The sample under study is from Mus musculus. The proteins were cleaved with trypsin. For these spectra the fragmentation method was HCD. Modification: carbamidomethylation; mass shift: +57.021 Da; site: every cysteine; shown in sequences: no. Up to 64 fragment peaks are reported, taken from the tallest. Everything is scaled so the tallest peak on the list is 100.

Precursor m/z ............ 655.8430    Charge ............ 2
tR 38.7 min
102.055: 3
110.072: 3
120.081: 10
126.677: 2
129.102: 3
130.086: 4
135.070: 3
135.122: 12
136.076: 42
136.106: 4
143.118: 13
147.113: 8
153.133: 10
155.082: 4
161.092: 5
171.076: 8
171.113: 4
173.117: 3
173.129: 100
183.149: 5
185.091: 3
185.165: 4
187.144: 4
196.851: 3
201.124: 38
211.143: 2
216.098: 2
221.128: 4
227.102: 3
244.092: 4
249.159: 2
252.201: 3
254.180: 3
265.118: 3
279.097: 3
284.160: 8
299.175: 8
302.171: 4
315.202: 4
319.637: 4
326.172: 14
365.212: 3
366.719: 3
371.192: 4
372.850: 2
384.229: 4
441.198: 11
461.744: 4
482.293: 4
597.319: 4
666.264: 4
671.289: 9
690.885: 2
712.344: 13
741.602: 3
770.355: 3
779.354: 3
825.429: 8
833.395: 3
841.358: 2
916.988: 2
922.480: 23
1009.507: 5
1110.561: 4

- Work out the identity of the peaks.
  153.133 [y1 +K[Label:13C(6)]], 252.201 [y2 +V], 482.293 [y4 +TE], 597.319 [y5 +D], 712.344 [y6 +D], 825.429 [y7 +L], 922.480 [y8 +P], 461.744 [y8^2], 1009.507 [y9 +S], 1110.561 [y10 +T], 201.124 [b2 +SL], 302.171 [b3 +T], 135.122 [y1-18], 136.106 [y1-17], 284.160 [b3-18], 371.192 [b4-18], 173.129 [a2], 183.149 [internal-PL-28], 185.091 [internal-SP], 211.143 [internal-PL], 326.172 [internal-PLD], 441.198 [internal-PLDD], 671.289 [internal-PLDDTE], 102.055 [imm(E)]

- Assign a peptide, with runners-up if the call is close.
  SLTSPLDDTEVK[Label:13C(6)]
Estimated confidence: 99%

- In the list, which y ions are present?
  y1, y2, y4, y5, y6, y7, y8, y9 and y10.

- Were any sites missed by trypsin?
  Missed cleavages: none.

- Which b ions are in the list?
  b2 and b3.